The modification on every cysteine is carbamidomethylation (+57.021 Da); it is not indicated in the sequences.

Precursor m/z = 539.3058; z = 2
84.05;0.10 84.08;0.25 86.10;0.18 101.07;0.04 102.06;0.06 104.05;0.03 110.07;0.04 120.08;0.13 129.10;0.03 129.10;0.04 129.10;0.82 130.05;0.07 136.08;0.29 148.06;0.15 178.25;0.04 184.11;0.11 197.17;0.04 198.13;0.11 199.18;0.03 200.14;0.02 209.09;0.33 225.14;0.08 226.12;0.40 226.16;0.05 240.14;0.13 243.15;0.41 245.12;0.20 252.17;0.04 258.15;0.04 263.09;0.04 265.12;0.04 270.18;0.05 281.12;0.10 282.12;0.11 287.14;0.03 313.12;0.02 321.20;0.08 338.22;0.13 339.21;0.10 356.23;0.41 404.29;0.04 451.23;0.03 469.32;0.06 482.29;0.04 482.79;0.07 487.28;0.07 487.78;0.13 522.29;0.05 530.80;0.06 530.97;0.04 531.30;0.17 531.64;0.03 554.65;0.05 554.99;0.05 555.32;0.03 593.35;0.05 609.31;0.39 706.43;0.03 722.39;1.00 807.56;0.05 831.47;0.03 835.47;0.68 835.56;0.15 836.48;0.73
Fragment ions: 148.06 (y1), 451.23 (y3), 609.31 (y5), 722.39 (y6), 835.47 (y7), 482.29 (y8^2), 243.15 (b2), 356.23 (b3), 469.32 (b4), 130.05 (y1-18), 287.14 (y2-17), 225.14 (b2-18), 226.12 (b2-17), 338.22 (b3-18), 339.21 (b3-17), 226.16 (b4-18^2), 530.80 (prec-17^2), 84.05 (imm E-18), 84.08 (imm K-17), 86.10 (imm L/I), 102.06 (imm E), 120.08 (imm F), 836.48 (y7+i)
Candidate sequences: {"NKILASFRE": "99%"}
PTMs: none; Monoisotopic mass: 1076.5978 Da; Intensity explained: 59%; Bond coverage: 6 of 8; Source protein: NF-kappa-B-activating protein (NKAP, Q8N5F7); Position in protein: 395-403; Stretches of unproven order: A5-S6, F7-R8

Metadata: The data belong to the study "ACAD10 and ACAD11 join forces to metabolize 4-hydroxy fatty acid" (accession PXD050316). Sample: Homo sapiens. Sample details: material: cell lysate affinity pull-down; extract: anti-HA pull-down. enzyme=Glu-C. Precursors were fragmented using HCD; instrument: Orbitrap Fusion Lumos.